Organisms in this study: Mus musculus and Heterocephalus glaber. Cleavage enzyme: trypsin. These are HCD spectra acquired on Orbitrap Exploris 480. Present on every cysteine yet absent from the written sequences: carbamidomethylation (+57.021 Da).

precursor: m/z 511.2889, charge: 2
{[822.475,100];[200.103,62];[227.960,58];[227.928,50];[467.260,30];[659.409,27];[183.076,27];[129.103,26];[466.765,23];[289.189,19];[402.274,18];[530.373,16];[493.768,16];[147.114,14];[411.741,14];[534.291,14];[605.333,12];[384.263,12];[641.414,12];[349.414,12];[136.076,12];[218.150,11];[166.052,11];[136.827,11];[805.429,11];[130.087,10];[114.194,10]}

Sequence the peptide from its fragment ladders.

The precursor appears at m/z 511.2889 with charge 2+; its neutral mass is 1020.563 Da.

y series, read from the C-terminus, starting from water plus a proton (19.018):
y1 147.114: +128.096 = K
y2 218.150: +71.036 = A
y3 289.189: +71.039 = A
y4 402.274: +113.085 = L/I
y5 530.373: +128.099 = K
y6 659.409: +129.036 = E
y7 822.475: +163.066 = Y
Going from the last y ion to the whole peptide (MH+): 199.10 = possibly A + Q (order not shown)

Together the steps give [199.10 Da]YEKLAAK, with each open stretch written as its mass. I and L are not distinguished.

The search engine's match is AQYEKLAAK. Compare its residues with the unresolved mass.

Gap 199.10 -> AQ (199.096)
Peptide mass: 1020.560 Da (calculated).

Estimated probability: 99%
Assigned peaks: 822.475 = y7; 200.103 = b2; 467.260 = y8-NH3++; 659.409 = y6; 183.076 = b2-NH3; 129.103 = y1-H2O; 466.765 = y8-H2O++; 289.189 = y3; 402.274 = y4; 530.373 = y5; 147.114 = y1; 411.741 = y7++; 534.291 = YEKL internal; 384.263 = y4-H2O; 136.076 = imm Y; 218.150 = y2; 130.087 = y1-NH3